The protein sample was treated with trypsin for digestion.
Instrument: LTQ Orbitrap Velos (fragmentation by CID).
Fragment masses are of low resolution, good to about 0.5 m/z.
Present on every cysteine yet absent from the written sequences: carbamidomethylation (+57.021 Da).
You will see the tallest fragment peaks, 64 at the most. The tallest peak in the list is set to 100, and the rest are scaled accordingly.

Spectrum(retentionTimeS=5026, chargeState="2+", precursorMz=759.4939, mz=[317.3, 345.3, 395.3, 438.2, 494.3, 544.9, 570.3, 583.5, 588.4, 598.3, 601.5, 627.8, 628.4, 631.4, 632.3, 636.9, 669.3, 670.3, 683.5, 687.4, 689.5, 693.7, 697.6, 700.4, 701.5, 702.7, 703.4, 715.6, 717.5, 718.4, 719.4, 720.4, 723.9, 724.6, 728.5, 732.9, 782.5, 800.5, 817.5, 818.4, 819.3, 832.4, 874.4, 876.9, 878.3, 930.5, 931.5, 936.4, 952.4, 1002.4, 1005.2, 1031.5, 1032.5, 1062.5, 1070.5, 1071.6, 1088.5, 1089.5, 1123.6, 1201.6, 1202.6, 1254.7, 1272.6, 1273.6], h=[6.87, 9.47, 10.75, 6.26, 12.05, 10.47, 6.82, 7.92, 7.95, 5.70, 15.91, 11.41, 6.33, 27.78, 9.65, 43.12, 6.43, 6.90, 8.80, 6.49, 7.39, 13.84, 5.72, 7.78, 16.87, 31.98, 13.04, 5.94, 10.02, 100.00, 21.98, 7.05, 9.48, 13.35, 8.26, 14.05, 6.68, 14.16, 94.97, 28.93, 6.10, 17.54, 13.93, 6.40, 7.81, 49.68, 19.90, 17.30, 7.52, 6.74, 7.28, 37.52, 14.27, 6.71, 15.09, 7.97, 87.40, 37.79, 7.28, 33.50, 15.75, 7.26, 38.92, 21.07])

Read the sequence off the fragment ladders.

With m/z 759.4939 and charge 2+, the precursor has a neutral mass of 1516.973 Da.

Reading from the C-terminal end, the y series starts at water plus a proton (19.018):
y ion 395.3: +376.3 = a gap (residues unknown)
y ion 494.3: +99.0 = V
y ion 631.4: +137.1 = H
y ion 718.4: +87.0 = S
y ion 817.5: +99.1 = V
y ion 930.5: +113.0 = L/I
y ion 1031.5: +101.0 = T
y ion 1088.5: +57.0 = G
y ion 1201.6: +113.1 = L/I
y ion 1272.6: +71.0 = A
Subtracting the last y ion from MH+: 245.4 = tentatively M + N, order unknown

Stepping through the b ions from the N-terminus, beginning from a proton (1.007):
b ion 317.3: +316.3 = tentatively C(+57.02) + R, order unknown
b ion 588.4: +271.1 = tentatively D + R, order unknown
b ion 701.5: +113.1 = L/I
b ion 800.5: +99.0 = V
b ion 1123.6: +323.1 = tentatively C(+57.02) + Y, or H + W, order unknown
(MH+ - H2O) less the final b ion: 376.4 = a gap (residues unknown)

What the steps support is (245.4 Da)ALGTLVSHV(376.3 Da); they leave the rest open. L = Leu or Ile.

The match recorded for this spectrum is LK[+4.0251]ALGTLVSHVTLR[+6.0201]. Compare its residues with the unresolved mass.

LK[+4.0251] weighs 245.204, for the gap of 245.4.
TLR[+6.0201] weighs 376.253, for the gap of 376.3.
Total: 1516.970 Da calculated, 1516.973 Da from the precursor.

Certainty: 0.99
Identified fragments: y3 at 395.3, y4 at 494.3, y5 at 631.4, y6 at 718.4, y7 at 817.5, y8 at 930.5, y9 at 1031.5, y10 at 1088.5, y10(2+) at 544.9, y11 at 1201.6, y11(2+) at 601.5, y12 at 1272.6, y12(2+) at 636.9, y13(2+) at 702.7, b3 at 317.3, b6 at 588.4, b7 at 701.5, b8 at 800.5, b11 at 1123.6, y6-H2O at 700.4, y10-H2O at 1070.5, y12-H2O at 1254.7, b6-H2O at 570.3, b7-H2O at 683.5, b8-H2O at 782.5, y5+i at 632.3, y6+i at 719.4, y7+i at 818.4, y8+i at 931.5, y9+i at 1032.5, y10+i at 1089.5, y11+i at 1202.6, y12+i at 1273.6